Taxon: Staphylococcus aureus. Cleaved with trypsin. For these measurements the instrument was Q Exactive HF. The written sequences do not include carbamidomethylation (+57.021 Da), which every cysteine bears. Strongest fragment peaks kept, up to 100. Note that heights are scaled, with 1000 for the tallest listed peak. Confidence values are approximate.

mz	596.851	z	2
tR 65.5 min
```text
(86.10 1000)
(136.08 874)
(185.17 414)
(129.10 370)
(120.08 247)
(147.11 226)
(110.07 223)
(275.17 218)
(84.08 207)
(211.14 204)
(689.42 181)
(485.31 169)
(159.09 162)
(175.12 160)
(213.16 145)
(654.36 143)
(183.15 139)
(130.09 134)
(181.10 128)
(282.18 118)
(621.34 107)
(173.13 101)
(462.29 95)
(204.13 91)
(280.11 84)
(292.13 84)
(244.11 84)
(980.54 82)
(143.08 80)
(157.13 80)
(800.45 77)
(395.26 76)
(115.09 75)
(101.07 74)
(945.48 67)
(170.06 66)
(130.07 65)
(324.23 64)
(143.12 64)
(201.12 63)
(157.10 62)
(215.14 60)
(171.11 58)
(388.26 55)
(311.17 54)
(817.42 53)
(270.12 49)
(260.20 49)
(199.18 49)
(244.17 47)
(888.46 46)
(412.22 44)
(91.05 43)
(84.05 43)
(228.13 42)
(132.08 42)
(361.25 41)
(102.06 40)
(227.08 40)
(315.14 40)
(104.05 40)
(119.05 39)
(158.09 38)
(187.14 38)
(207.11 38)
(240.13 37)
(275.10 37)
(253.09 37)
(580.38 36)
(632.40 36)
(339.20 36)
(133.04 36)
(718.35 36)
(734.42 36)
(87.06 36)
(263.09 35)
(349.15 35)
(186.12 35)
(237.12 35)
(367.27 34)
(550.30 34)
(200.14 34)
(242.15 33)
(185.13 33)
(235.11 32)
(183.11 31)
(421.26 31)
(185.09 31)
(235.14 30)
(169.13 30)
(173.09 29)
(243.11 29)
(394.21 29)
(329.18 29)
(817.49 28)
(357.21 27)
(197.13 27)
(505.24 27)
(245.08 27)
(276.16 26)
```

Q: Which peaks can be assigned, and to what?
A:
84.05  Imm-Q-NH3
84.08  Imm-K-NH3
86.10  Imm-L/I
101.07  Imm-Q
129.10  y1-H2O
130.09  y1-NH3
136.08  Imm-Y
147.11  y1
185.17  a2
213.16  b2
228.13  GGI internal
243.11  QGG internal
260.20  y2
329.18  GGIT internal
349.15  YQG internal
361.25  y3
462.29  y4
632.40  y6
689.42  y7
800.45  y8-NH3
980.54  y9

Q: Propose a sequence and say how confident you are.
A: LVYQGGITTIK
Certainty: almost certain, 99%

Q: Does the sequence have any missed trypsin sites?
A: Count: 0.